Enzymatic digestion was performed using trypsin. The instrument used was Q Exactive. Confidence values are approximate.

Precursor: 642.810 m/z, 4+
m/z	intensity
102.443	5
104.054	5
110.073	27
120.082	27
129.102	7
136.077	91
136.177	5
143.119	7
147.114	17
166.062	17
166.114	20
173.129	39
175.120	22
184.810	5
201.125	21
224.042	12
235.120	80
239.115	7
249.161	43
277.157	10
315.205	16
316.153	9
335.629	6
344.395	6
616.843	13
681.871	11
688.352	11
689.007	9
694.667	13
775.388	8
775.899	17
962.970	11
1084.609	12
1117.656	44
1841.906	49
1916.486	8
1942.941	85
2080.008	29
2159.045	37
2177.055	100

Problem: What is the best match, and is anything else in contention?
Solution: IYDPHTYEGMEDLVQAFVERR
Confidence: very strong, 99%

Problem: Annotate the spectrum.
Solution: 104.054 is imm(M) | 110.073 is imm(H) | 120.082 is imm(F) | 136.077 is imm(Y) | 166.114 is y2²⁺ | 175.120 is y1 | 235.120 is PH internal | 239.115 is HT internal | 249.161 is a2 | 277.157 is b2 | 616.843 is y10²⁺ | 775.388 is y13²⁺ | 962.970 is y16-H2O²⁺ | 1117.656 is y9 | 1841.906 is y15 | 1942.941 is y16 | 2080.008 is y17 | 2159.045 is y18-H2O | 2177.055 is y18

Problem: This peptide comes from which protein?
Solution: Phosphate acetyltransferase (pta, P39646), residues 69 to 89.

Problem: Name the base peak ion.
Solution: m/z 2177.055 is assigned as y18, that is, the last 18 residues (PHTYEGMEDLVQAFVERR), charge 1+.

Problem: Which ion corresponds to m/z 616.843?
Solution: m/z 616.843 is labelled y10²⁺, which refers to the last 10 residues (DLVQAFVERR), charge 2+.